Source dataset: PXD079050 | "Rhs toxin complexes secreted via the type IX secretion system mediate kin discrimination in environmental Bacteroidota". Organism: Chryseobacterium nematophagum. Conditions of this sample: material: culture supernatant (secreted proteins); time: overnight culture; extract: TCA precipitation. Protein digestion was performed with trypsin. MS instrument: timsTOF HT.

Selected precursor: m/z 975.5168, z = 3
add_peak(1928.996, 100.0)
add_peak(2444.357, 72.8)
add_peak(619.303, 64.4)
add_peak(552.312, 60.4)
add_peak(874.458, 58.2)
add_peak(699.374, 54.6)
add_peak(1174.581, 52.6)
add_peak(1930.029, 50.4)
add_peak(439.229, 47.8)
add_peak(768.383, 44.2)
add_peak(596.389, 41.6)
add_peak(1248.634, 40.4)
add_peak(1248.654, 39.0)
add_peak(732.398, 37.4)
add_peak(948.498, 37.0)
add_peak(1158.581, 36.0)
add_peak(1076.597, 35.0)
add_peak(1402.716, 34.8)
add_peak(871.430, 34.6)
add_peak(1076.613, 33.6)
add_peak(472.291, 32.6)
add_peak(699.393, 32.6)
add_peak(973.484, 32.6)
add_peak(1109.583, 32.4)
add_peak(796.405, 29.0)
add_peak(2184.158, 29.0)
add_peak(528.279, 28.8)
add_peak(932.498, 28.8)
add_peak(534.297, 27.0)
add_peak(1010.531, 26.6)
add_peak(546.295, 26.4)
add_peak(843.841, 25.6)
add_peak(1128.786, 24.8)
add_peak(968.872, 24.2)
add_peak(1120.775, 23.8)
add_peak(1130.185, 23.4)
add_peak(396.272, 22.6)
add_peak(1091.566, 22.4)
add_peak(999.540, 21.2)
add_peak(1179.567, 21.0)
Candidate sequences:
#1 IGPGVSLGNNTVIVNSNIENSLIQENTK (60%)
#2 other (40%)
Measured neutral mass: 2923.529 Da
Fragment assignments: 619.303 y(5), 732.398 y(6), 932.498 y(8), 999.540 y(18)-H2O++, 1010.531 b(11), 1091.566 b(12)-H2O, 1109.583 b(12), 1158.581 y(10)-NH3, 1402.716 y(12)